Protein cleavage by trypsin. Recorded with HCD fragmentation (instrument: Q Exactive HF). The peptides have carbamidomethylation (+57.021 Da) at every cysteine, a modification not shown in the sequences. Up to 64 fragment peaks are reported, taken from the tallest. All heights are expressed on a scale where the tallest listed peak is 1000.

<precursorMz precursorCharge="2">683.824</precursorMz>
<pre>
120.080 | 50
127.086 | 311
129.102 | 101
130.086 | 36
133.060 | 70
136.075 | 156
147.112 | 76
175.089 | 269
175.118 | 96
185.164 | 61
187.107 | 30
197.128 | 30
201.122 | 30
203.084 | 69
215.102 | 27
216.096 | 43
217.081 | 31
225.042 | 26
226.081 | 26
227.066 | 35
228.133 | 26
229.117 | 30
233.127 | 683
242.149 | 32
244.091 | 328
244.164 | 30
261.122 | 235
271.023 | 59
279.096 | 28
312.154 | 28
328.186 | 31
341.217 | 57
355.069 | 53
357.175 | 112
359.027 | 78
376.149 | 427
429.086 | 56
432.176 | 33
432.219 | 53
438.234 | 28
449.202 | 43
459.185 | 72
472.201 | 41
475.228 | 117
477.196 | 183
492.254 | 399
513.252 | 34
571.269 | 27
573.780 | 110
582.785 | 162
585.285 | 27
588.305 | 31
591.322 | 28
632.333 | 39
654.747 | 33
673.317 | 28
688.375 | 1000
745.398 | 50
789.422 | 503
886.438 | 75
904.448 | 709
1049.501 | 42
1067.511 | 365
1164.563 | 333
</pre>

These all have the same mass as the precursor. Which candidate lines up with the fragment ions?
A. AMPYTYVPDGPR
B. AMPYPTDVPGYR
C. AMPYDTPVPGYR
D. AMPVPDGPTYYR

It is C, AMPYDTPVPGYR. The counts of b and y ions that match are 6 for A, 8 for B, 10 for C and 5 for D.

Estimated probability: 99%
Annotation: 136.08 (Imm-Y), 175.09 (a2), 175.12 (y1), 197.13 (int(PV)), 203.08 (b2), 217.08 (int(DT)), 233.13 (int(PY-CO)), 261.12 (int(PY)), 279.10 (int(YD)), 376.15 (int(PYD)), 475.23 (y4-NH3), 477.20 (int(PYDT)), 492.25 (y4), 573.78 (y10-H2O++), 582.79 (y10++), 591.32 (y5), 673.32 (int(PYDTPV)), 688.38 (y6), 789.42 (y7), 886.44 (y8-H2O), 904.45 (y8), 1049.50 (y9-H2O), 1067.51 (y9), 1164.56 (y10)